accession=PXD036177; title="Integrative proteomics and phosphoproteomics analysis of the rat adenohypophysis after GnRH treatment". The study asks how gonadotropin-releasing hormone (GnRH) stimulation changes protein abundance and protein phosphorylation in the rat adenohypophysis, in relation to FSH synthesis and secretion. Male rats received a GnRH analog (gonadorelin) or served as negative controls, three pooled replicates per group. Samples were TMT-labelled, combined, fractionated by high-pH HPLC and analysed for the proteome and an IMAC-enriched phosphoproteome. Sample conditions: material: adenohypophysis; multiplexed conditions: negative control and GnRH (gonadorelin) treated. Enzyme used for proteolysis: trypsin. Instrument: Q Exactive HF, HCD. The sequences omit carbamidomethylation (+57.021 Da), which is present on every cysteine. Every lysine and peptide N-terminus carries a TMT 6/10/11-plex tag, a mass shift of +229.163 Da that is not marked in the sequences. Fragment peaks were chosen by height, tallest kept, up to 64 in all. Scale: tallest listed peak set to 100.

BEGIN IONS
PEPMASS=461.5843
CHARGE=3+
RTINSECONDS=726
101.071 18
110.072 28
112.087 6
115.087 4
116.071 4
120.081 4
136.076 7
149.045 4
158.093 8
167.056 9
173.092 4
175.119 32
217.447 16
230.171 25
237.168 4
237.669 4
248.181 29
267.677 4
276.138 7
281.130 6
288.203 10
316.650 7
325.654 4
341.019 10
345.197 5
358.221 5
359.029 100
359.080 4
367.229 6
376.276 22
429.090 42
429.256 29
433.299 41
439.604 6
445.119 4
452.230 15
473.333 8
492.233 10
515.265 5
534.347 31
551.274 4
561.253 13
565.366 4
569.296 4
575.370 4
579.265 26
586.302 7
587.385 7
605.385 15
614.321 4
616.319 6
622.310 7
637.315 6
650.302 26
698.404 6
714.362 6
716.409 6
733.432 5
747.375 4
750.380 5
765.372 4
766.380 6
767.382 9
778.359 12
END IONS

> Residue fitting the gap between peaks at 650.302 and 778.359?
Gap: 128.057 | Match: glutamine (Q) | Residue mass: 128.059

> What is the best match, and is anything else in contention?
#1 DM[Oxidation]SAQATGK, 0.99

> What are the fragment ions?
- y2, 433.299
- y3, 534.347
- b3, 579.265
- b4, 650.302
- whole tag, 230.171
- y1, 376.276
- Imm-Q, 101.071
- y4, 605.385
- b3-H2O, 561.253
- b5, 778.359
- b2, 492.233
- a4, 622.310
- b4-CH4SO, 586.302
- b5-CH4SO, 714.362
- y5-NH3, 716.409
- y5++, 367.229
- b3-CH4SO, 515.265
- y5, 733.432
- y5-H2O++, 358.221
- b1, 345.197
- a3, 551.274
- y3++, 267.677